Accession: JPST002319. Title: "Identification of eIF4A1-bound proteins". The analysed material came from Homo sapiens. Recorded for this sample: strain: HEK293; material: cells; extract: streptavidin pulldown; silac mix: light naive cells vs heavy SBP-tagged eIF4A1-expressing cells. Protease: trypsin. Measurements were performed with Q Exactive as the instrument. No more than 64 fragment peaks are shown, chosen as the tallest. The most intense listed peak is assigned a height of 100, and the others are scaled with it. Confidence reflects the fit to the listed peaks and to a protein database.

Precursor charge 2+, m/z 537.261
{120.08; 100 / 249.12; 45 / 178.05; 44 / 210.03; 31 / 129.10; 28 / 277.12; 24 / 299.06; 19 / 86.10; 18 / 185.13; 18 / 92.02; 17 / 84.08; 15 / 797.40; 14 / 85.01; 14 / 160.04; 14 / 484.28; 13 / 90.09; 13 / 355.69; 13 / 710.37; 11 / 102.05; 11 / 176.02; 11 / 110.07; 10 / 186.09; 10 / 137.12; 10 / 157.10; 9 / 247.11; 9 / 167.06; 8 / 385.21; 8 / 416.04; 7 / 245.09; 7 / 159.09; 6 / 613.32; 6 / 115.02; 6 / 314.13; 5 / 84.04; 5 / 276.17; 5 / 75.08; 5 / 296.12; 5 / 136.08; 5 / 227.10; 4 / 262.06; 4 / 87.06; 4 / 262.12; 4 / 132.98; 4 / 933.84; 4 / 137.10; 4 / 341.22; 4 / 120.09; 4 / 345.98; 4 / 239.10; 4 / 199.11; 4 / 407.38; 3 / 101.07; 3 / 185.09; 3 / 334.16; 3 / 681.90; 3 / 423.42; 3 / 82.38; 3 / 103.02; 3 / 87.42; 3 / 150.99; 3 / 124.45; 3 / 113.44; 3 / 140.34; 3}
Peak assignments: y1+ +R(+10) (185.13), y3+ +AE (385.21), y4+ +V (484.28), y5+ +E (613.32), y6+ +P (710.37), y6++ (355.69), y7+ +S (797.40), b2+ +FE (277.12), a2+ (249.12), ESP-H2O internal (296.12), ESP internal (314.13), imm. E-H2O (84.04), imm. E (102.05), imm. F (120.08)
Leading candidate: FESPEVAER(+10)
Match probability: 99%
Formula: C40[13C]6H70N8[15N]4O17
Intensity explained: 40%
Observed mass: 1072.507 Da
Order not fixed by the main ion series: F1-E2, A7-E8